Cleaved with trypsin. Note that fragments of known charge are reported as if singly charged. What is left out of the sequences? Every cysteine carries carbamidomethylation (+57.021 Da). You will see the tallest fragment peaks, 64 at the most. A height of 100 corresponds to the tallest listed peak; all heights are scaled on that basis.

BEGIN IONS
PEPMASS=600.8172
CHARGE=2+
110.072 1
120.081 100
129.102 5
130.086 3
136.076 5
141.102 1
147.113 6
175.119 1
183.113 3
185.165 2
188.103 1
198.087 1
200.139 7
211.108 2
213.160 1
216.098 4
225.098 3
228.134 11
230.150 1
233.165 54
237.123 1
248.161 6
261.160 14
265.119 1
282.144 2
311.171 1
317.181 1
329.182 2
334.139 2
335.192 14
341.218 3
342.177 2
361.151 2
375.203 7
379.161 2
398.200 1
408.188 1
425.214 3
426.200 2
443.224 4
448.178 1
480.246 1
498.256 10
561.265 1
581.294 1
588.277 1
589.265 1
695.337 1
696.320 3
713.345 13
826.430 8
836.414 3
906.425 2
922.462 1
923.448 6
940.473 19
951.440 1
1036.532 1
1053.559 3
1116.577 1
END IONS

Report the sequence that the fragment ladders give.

A neutral mass of 1199.620 Da follows from the precursor at m/z 600.8172 with charge 2+.

The y ladder begins at 19.018 (water plus a proton) and is read from the C-terminus:
y1 147.113: +128.095 = K
y2 248.161: +101.048 = T
y3 335.192: +87.031 = S
y4 498.256: +163.064 = Y
y6 713.345: +215.089 = maybe N + T, or Q + S; order not shown
y7 826.430: +113.085 = L/I
y8 940.473: +114.043 = N
y9 1053.559: +113.086 = L/I
Delta (MH+ - last y): 147.07 = F

b-ion ladder, read starting at the N-terminus, from a single proton (1.007):
b2 261.160: +260.153 = maybe F + L/I; order not shown
b3 375.203: +114.043 = N

From these steps alone: FLNL[gap 215.089]YSTK. I and L are not distinguished.

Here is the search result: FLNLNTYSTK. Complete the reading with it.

NT accounts for the 215.089 gap (calc. 215.091).
Calculated mass 1199.619 Da; observed 1199.620 Da.

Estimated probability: 0.99
Peak annotations:
120.081,imm F
129.102,y1-H2O
130.086,y1-NH3
136.076,imm Y
147.113,y1
188.103,internal NT-CO
198.087,internal NT-H2O
200.139,internal LN-CO
216.098,internal NT
228.134,internal LN
230.150,y2-H2O
233.165,a2
237.123,internal TY-CO
248.161,y2
261.160,b2
265.119,internal TY
311.171,internal LNT-H2O
317.181,y3-H2O
329.182,internal LNT
335.192,y3
341.218,internal LNL
342.177,internal NLN
361.151,internal NTY-H2O
375.203,b3
379.161,internal NTY
443.224,internal NLNT
480.246,y4-H2O
498.256,y4
581.294,y5-H2O
695.337,y6-H2O
696.320,y6-NH3
713.345,y6
826.430,y7
922.462,y8-H2O
923.448,y8-NH3
940.473,y8
1036.532,y9-NH3
1053.559,y9